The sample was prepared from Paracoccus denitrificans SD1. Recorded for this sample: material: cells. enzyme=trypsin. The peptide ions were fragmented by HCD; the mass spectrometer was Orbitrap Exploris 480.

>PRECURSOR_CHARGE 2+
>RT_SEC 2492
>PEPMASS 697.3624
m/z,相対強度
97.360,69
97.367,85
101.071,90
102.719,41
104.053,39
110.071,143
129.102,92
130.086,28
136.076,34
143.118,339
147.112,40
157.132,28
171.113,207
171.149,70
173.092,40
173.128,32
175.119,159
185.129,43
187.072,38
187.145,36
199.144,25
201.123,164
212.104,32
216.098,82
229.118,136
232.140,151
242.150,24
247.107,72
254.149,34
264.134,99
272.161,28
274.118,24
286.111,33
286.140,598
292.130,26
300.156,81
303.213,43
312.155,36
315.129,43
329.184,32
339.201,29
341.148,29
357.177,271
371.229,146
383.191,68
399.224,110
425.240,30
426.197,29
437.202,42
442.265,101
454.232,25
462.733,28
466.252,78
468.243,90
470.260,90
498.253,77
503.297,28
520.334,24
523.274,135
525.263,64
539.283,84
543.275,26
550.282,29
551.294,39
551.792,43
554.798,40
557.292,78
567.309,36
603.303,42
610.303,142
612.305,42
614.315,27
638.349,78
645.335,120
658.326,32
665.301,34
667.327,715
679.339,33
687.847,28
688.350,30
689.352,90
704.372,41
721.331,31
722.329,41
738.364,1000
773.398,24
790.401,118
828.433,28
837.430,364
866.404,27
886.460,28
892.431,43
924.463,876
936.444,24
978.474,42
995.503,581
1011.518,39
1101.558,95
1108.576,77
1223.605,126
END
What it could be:
#1 GIDLASVAGSGPHGR [0.99]
Formula: C58H96N20O20 | Calculated monoisotopic mass: 1392.7110 Da | Error: -0.5 ppm | Matched intensity: 71% | Bonds covered: 12 of 14 | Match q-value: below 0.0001 | Neutral mass: 1392.710 Da
Assignments: 175.119 is y1; 232.140 is y2; 466.252 is y4; 523.274 is y5; 610.303 is y6; 667.327 is y7; 738.364 is y8; 837.430 is y9; 924.463 is y10; 462.733 is y10^2; 995.503 is y11; 498.253 is y11^2; 1108.576 is y12; 554.798 is y12^2; 1223.605 is y13; 612.305 is y13^2; 171.113 is b2; 286.140 is b3; 399.224 is b4; 470.260 is b5; 557.292 is b6; 721.331 is y8-NH3; 978.474 is y11-NH3; 603.303 is y13-H2O^2; 539.283 is b6-H2O; 638.349 is b7-H2O; 143.118 is a2; 371.229 is a4; 442.265 is a5; 688.350 is prec-H2O^2; 157.132 is internal LA-CO; 185.129 is internal LA; 201.123 is internal ID-CO; 216.098 is internal AGS; 229.118 is internal ID; 254.149 is internal LAS-H2O; 272.161 is internal LAS; 300.156 is internal DLA; 329.184 is internal ASVA; 110.071 is H immonium